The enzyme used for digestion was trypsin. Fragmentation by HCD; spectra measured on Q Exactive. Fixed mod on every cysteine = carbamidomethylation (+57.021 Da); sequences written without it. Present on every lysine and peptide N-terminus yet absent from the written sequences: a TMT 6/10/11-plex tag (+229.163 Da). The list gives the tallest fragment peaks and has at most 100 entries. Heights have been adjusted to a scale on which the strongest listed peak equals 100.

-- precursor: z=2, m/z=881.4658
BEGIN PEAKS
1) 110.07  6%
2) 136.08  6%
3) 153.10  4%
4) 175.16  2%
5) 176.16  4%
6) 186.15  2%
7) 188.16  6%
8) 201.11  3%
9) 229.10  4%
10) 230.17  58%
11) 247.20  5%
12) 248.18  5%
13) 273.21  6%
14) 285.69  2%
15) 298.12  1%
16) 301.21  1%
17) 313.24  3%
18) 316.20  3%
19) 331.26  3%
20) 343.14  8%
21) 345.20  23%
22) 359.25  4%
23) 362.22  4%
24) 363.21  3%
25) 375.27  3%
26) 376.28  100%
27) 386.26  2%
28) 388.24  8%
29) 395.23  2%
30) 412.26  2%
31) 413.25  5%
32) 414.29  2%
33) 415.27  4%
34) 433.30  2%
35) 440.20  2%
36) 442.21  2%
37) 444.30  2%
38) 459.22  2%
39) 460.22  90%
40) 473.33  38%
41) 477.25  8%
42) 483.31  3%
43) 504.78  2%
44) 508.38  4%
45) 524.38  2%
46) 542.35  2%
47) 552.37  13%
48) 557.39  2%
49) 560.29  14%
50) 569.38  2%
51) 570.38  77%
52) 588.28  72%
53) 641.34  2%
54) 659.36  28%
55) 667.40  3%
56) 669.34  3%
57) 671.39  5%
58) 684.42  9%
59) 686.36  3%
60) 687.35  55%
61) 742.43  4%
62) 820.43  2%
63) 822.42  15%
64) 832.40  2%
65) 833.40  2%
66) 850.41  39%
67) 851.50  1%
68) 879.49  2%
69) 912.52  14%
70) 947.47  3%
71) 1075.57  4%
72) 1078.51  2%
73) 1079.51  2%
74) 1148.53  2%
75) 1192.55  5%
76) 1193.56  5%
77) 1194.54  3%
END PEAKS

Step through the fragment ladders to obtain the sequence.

Precursor m/z 881.4658, charge 2+, neutral mass 1760.917 Da.

y series, read from the C-terminus, starting from water plus a proton (19.018):
y1 376.28: +357.26 = K(+229.16)
y2 473.33: +97.05 = P
y3 570.38: +97.05 = P
y4 684.42: +114.04 = N
y6 912.52: +228.10 = tentatively D + L/I, or E + V, or M + P, or N + N, order unknown
y7 1075.57: +163.05 = Y
From the final y ion to the whole peptide (MH+): 686.35 = a gap, left open

Reading the b ions from the N-terminus, with a proton (1.007) as the start:
b1 345.20: +344.19 = D with the terminal +229.16
b2 460.22: +115.02 = D
b3 588.28: +128.06 = Q
b4 687.35: +99.07 = V
b5 850.41: +163.06 = Y
b6 947.47: +97.06 = P
b7 1078.51: +131.04 = M
b8 1192.55: +114.04 = N
Difference between MH+ less water and the last b ion: 551.36 = a gap, left open

DDQVYPMNPPK, calculated mass 1760.917 Da, is the peptide that was matched.

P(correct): 0.99
Labelled peaks:
mz,ion
136.08,immonium Y
201.11,internal PM-CO
229.10,internal PM
230.17,whole tag
343.14,internal PMN
345.20,b(1)
359.25,y(1)-NH3
376.28,y(1)
440.20,internal PMNP
442.21,b(2)-H2O
460.22,b(2)
473.33,y(2)
552.37,y(3)-H2O
560.29,a(3)
570.38,y(3)
588.28,b(3)
659.36,a(4)
667.40,y(4)-NH3
669.34,b(4)-H2O
684.42,y(4)
687.35,b(4)
822.42,a(5)
832.40,b(5)-H2O
833.40,b(5)-H2O 13C
850.41,b(5)
912.52,y(6)
947.47,b(6)
1075.57,y(7)
1078.51,b(7)
1079.51,b(7) 13C
1192.55,b(8)
1193.56,b(8) 13C
Apparently also in the isolation window: ALQEAHQQTLDDLQAEEDK, 3+, precursor 880.79. Ions: b(2) 414.29, b(3) 542.35, b(4) 671.39, b(5) 742.43, y(5) 820.43, b(6) 879.49